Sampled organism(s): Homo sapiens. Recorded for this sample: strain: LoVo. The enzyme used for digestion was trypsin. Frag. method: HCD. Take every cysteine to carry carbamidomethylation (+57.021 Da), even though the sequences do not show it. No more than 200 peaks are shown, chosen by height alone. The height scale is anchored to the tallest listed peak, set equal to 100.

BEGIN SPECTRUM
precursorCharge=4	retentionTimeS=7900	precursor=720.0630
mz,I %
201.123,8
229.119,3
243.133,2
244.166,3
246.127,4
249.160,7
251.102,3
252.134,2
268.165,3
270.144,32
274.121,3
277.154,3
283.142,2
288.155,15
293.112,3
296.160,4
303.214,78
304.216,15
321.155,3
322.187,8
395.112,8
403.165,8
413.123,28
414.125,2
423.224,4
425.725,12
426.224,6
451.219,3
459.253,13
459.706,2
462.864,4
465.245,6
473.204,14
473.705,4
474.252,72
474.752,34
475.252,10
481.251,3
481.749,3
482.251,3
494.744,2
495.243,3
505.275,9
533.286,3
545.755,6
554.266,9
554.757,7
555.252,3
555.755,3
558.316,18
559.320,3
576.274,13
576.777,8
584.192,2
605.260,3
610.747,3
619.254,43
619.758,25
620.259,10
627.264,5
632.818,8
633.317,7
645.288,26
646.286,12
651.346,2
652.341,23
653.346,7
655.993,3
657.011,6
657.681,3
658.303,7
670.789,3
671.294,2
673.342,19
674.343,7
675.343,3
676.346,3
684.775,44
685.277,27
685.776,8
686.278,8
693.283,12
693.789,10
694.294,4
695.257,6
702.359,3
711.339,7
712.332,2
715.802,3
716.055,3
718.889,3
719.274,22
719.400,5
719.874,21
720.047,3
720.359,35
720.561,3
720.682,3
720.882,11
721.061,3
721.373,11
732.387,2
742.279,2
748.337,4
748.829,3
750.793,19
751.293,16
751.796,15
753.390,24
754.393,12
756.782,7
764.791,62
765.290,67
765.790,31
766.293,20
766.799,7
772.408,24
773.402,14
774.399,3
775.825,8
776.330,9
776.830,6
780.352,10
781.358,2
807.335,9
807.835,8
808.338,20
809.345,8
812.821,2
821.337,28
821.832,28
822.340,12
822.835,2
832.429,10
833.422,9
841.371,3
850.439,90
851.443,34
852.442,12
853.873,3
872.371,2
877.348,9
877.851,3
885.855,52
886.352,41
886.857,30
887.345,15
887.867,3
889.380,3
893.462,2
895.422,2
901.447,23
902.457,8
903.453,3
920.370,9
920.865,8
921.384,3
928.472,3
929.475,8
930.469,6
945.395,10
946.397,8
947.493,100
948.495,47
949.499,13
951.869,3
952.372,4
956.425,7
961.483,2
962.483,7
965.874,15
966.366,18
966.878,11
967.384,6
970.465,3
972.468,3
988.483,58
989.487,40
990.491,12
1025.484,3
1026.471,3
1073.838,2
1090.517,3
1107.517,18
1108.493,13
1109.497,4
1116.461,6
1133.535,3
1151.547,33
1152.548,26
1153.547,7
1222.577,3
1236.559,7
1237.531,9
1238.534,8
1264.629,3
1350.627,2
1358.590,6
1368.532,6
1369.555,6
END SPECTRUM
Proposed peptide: CDHPAGGIHYEMCIECPPTFSDKR
Reliability: 99%
Lower-ranked matches: none
Chemical formula: C121H181N35O39S4
Theoretical neutral mass: 2876.2139 Da
Error: +3.1 ppm
Share of listed intensity explained: 58%
Backbone bonds with an ion: 15 of 23
Protein: Tyrosine-protein phosphatase non-receptor type 12 (PTPN12, Q05209)
Position in protein: 724-747
Protein's organism: Homo sapiens
Precursor neutral mass: 2876.223 Da
Order taken from the database: C1-H3, P4-G7, Y10-E11, S21-D22, K23-R24
Peak assignments: int. IE (243.133), int. CI-CO (246.127), int. CI (274.121), int. PAGG (283.142), int. YE (293.112), int. PPT (296.160), y2 (303.214), y2 13C (304.216), b3-H2O (395.112), int. CIE (403.165), b3 (413.123), b3 13C (414.125), y7++ (425.725), y7++ 13C (426.224), y8-H2O++ (465.245), b9++ (473.204), b9++ 13C (473.705), y8++ (474.252), y8++ 13C (474.752), y8++ 13C2 (475.252), y4 (505.275), int. PAGGIH (533.286), y9-NH3++ (545.755), y9++ (554.266), b11++ (619.254), b11++ 13C (619.758), b11++ 13C2 (620.259), int. PPTFSD (645.288), int. PPTFSD 13C (646.286), y5 (652.341), y5 13C (653.346), b12++ (684.775), b12++ 13C (685.277), b12++ 13C2 (685.776), b12++ 13C3 (686.278), b7 (695.257), p-NH3++++ (715.802), p-NH3++++ 13C (716.055), y6 (753.390), y6 13C (754.393), b13++ (764.791), b13++ 13C (765.290), b13++ 13C2 (765.790), b13++ 13C3 (766.293), b8 (808.338), b8 13C (809.345), b14++ (821.337), b14++ 13C (821.832), b14++ 13C2 (822.340), b14++ 13C3 (822.835), y7-H2O (832.429), y7 (850.439), y7 13C (851.443), y7 13C2 (852.442), b15++ (885.855), b15++ 13C (886.352), b15++ 13C2 (886.857), y8-H2O (929.475), b9 (945.395), b9 13C (946.397), y8 (947.493), y8 13C (948.495), y8 13C2 (949.499), b16++ (965.874), y9 (1107.517), y10 (1236.559), b12 (1368.532)